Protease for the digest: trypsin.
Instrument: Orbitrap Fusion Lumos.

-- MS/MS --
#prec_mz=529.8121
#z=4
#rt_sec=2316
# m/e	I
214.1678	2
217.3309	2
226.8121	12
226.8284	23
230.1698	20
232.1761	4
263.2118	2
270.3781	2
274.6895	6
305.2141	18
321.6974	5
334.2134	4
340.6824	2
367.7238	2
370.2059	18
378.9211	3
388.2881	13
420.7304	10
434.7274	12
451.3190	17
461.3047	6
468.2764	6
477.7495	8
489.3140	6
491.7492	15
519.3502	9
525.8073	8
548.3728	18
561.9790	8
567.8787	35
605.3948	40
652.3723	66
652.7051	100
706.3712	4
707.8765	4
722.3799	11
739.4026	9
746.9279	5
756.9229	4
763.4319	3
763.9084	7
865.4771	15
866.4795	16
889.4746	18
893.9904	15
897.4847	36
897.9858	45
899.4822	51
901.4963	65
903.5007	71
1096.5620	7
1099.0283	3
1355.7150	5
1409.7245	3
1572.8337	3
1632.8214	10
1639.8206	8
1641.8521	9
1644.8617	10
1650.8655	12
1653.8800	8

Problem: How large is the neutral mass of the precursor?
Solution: Neutral mass = 4 × (m/z − 1.00728) = 2115.219 Da.

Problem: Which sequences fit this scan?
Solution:
1. (+304.21)-YRDENPK(+304.21)GPK(+304.21)	99%

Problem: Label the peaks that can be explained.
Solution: 451.32 [y1]; 548.37 [y2]; 274.69 [y2 2+]; 605.39 [y3]; 519.35 [y4 2+]; 567.88 [y5 2+]; 378.92 [y5 3+]; 746.93 [y8 2+]; 468.28 [b1]; 739.40 [b3]; 370.21 [b3 2+]; 434.73 [b4 2+]; 491.75 [b5 2+]; 722.38 [b3-NH3]; 305.21 [cleaved tag]

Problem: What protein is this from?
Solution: Uncharacterized protein (Bd0635, Q6MQ49), residues 164 to 173.